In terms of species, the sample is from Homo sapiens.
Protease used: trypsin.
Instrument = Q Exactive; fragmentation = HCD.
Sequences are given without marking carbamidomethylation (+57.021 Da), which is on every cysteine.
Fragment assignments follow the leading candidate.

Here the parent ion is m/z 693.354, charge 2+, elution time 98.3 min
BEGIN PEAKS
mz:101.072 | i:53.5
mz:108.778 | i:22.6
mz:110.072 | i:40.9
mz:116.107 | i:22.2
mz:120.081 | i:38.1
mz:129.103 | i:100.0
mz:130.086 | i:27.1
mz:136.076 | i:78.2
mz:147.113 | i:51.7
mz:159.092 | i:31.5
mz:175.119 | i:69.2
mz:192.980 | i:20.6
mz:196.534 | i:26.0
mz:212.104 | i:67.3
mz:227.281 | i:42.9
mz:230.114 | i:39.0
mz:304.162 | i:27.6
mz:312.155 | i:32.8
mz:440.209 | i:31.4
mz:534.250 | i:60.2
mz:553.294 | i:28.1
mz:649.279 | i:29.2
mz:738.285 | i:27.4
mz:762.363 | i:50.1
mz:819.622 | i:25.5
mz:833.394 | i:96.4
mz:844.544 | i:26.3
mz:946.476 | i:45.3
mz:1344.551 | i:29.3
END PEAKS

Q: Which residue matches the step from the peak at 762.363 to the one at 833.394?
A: Subtraction gives 71.031, which matches the residue mass of alanine (A) (71.037).

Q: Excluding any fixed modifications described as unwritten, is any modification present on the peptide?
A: Yes. To be listed: cyclisation to pyroglutamate on the N-terminus.

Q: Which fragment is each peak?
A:
y7: 833.39
y1: 175.12
y4: 534.25
imm Q: 101.07
y6: 762.36
y8: 946.48
b3: 312.16
b4: 440.21
y5: 649.28
b5: 553.29
y2: 304.16

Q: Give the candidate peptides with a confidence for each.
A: [Gln->pyro-Glu]-QVTQLAIDTEER
Estimated probability: 0.99